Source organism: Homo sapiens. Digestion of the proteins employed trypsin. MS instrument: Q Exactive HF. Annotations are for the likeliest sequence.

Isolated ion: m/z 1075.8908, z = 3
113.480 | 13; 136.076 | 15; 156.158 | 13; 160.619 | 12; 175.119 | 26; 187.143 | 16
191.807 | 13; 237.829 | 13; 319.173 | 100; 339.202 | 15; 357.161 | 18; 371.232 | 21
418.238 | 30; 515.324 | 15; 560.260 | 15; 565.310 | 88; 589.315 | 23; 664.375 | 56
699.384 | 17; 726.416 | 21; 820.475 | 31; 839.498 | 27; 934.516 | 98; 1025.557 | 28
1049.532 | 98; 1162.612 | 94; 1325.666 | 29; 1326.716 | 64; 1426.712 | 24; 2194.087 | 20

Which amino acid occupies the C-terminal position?
R, arginine.

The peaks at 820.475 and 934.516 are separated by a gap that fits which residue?
A gap of 114.041 fits asparagine (N), residue mass 114.043.

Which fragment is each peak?
y1 175.119
y3 319.173
y4 418.238
y5 565.310
y6 664.375
y8 820.475
y9 934.516
y10 1049.532
y11 1162.612
y12 1325.666
y13 1426.712
b6 726.416
b7 839.498
b9 1025.557
b12 1326.716
b13++ 699.384
Y immonium 136.076

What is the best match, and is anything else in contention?
1. DLRVELLGETSIAEC[+57.0215]LTYLDNGVVFVGSR (confidence 99%)

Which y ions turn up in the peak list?
y1, y3, y4, y5, y6, y8, y9, y10, y11, y12 and y13.

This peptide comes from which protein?
DNA damage-binding protein 1 (DDB1, Q16531), residues 299 to 327.